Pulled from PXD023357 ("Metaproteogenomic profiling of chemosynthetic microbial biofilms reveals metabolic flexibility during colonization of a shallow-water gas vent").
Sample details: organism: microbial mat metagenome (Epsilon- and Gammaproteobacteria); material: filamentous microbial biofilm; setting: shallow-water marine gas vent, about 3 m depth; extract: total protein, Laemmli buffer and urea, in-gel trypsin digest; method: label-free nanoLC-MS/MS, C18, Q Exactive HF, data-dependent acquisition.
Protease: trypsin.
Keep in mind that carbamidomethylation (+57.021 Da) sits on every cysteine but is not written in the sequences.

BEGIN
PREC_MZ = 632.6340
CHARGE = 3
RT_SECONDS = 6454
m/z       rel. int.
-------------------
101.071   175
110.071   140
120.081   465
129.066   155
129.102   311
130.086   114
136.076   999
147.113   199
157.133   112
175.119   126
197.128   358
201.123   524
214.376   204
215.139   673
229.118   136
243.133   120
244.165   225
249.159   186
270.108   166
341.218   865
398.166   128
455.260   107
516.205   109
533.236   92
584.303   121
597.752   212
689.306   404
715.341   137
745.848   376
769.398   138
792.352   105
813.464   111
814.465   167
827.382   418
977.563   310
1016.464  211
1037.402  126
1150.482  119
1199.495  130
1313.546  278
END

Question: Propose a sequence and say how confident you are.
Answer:
* EIYIERDDFMENPPK (prob. 99%)

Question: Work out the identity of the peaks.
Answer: 120.08 (imm. F), 129.10 (y1-H2O), 130.09 (y1-NH3), 136.08 (imm. Y), 147.11 (y1), 215.14 (a2), 243.13 (b2), 244.17 (y2), 341.22 (y3), 455.26 (y4), 516.21 (ERDD internal), 584.30 (y5), 689.31 (y11++), 715.34 (y6), 745.85 (y12++), 827.38 (y13++), 1016.46 (b8-H2O)

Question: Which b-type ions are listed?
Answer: b2.

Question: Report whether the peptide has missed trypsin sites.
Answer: 1, after R6.

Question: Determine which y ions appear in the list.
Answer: y1, y2, y3, y4, y5, y6, y11, y12 and y13.